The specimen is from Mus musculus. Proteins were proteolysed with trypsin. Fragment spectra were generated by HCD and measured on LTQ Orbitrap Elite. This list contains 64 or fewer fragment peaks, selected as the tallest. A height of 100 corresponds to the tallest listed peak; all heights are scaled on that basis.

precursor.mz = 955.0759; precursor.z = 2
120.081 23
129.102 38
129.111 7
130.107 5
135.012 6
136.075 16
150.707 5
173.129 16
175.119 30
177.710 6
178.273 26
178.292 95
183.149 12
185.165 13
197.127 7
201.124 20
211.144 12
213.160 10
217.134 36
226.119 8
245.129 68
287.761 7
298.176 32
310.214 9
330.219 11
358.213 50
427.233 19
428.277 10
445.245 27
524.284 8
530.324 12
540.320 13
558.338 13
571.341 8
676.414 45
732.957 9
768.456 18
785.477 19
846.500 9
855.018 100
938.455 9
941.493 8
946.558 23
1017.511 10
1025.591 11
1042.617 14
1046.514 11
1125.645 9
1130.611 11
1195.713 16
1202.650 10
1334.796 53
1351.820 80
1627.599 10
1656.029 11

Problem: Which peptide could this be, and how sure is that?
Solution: SLPFLPLVGSLPFLPRR [99%]

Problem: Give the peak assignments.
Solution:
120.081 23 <F immonium>
129.102 38 <?>
129.111 7 <?>
130.107 5 <?>
135.012 6 <?>
136.075 16 <?>
150.707 5 <?>
173.129 16 <a2>
175.119 30 <y1>
177.710 6 <?>
178.273 26 <?>
178.292 95 <?>
183.149 12 <int LP-CO>
185.165 13 <int LV-CO>
197.127 7 <?>
201.124 20 <b2>
211.144 12 <int LP>
213.160 10 <int LV>
217.134 36 <int PF-CO>
226.119 8 <?>
245.129 68 <int PF>
287.761 7 <?>
298.176 32 <b3>
310.214 9 <int PLV>
330.219 11 <?>
358.213 50 <int LPF>
427.233 19 <b4-H2O>
428.277 10 <y3>
445.245 27 <b4>
524.284 8 <?>
530.324 12 <?>
540.320 13 <b5-H2O>
558.338 13 <?>
571.341 8 <y10++>
676.414 45 <y12++>
732.957 9 <y13++>
768.456 18 <?>
785.477 19 <y6>
846.500 9 <y15-NH3++>
855.018 100 <y15++>
938.455 9 <?>
941.493 8 <?>
946.558 23 <precursor-NH3++>
1017.511 10 <?>
1025.591 11 <y9-NH3>
1042.617 14 <y9>
1046.514 11 <?>
1125.645 9 <?>
1130.611 11 <?>
1195.713 16 <?>
1202.650 10 <?>
1334.796 53 <y12-NH3>
1351.820 80 <y12>
1627.599 10 <?>
1656.029 11 <?>